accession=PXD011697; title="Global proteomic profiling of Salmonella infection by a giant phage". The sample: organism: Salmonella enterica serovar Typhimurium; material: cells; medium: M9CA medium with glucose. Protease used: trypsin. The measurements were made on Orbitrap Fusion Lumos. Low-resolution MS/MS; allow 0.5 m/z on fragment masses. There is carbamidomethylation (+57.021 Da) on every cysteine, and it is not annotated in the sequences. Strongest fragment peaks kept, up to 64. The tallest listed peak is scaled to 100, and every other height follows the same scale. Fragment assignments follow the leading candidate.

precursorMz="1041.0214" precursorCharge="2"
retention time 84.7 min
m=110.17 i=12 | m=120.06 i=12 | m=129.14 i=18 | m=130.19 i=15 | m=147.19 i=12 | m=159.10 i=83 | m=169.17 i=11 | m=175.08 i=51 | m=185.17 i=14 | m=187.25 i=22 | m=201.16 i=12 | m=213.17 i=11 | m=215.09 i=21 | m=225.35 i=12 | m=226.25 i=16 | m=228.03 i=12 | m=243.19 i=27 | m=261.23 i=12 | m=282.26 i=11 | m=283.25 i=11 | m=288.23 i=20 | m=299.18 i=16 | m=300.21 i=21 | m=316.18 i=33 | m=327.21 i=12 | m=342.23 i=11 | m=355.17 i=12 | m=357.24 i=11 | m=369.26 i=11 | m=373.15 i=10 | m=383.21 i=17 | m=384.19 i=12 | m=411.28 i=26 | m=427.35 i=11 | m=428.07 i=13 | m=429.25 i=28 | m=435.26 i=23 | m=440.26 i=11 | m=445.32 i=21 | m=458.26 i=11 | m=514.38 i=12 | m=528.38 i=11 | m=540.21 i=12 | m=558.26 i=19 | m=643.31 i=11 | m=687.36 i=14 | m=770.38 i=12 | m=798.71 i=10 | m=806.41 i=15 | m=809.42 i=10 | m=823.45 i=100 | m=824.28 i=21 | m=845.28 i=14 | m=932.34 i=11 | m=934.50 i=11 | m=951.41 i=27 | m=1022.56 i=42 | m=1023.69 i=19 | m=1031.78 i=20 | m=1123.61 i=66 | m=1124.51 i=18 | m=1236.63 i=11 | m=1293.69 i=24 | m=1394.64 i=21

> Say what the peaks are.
{"y1": 175.08, "y2": 288.23, "y3": 435.26, "y6": 823.45, "y7": 951.41, "y8": 1022.56, "y9": 1123.61, "y10": 1236.63, "y11": 1293.69, "y12": 1394.64, "b2": 243.19, "b3": 429.25, "b4": 558.26, "b5": 687.36, "b7": 845.28, "y6-NH3": 806.41, "y7-NH3": 934.50, "b3-H2O": 411.28, "b4-H2O": 540.21, "b6-H2O": 770.38, "a2": 215.09, "immonium F": 120.06, "immonium W": 159.10, "y6 isotope": 824.28, "y8 isotope": 1023.69, "y9 isotope": 1124.51}

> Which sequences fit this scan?
ELWEETGITAQPQYFIR
Estimated confidence: 0.99
Alternative assignments: none

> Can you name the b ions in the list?
b2, b3, b4, b5 and b7.

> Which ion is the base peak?
What appears at m/z 823.45 is y6, namely the last 6 residues (PQYFIR), charge 1+.

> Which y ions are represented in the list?
y1, y2, y3, y6, y7, y8, y9, y10, y11 and y12.